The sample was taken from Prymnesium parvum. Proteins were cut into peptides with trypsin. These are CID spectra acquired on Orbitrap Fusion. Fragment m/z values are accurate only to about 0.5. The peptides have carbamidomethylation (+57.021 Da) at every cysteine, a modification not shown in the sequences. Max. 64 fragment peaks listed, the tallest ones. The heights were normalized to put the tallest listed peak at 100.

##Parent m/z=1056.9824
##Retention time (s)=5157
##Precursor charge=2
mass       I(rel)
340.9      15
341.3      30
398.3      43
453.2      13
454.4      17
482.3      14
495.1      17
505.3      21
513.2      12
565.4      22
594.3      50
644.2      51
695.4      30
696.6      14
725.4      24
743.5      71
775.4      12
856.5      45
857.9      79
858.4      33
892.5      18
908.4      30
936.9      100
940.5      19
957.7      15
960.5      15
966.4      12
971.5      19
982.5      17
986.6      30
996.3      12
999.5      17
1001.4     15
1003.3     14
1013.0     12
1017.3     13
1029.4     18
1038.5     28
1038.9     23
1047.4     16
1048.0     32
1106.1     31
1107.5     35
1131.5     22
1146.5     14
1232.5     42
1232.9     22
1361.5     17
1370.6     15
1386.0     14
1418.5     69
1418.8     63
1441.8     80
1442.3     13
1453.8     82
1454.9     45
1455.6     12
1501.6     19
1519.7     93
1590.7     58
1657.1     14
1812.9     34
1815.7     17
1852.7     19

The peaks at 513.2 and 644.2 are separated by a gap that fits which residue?
gap=131.0; residue=methionine (M); residue mass=131.0

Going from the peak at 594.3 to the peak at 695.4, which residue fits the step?
gap=101.1; residue=threonine (T); residue mass=101.0

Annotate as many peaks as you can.
398.3 -> y4; 505.3 -> b5-H2O; 513.2 -> y5; 594.3 -> b6; 644.2 -> y6; 695.4 -> b7; 696.6 -> b7 iso1; 725.4 -> y7-H2O; 743.5 -> y7; 856.5 -> y8; 908.4 -> y17 2+; 936.9 -> y18 2+; 971.5 -> y9; 982.5 -> b10; 986.6 -> y19 2+; 1048.0 -> p-H2O 2+; 1131.5 -> y10; 1232.5 -> y11; 1361.5 -> y12; 1370.6 -> b13; 1418.5 -> y13; 1519.7 -> y14; 1590.7 -> y15; 1815.7 -> y17; 1852.7 -> b17

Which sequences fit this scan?
1) (fo)-IVGPQATGETCDIVMDHGGK 90%

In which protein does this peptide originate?
ferredoxin--NADP(+) reductase (AB1Y20_018307, A0AB34JQG2), residues 88 to 107.

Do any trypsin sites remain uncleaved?
Count: 0.

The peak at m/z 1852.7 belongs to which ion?
That peak, m/z 1852.7, is b17: the first 17 residues (IVGPQATGETCDIVMDH), charge 1+.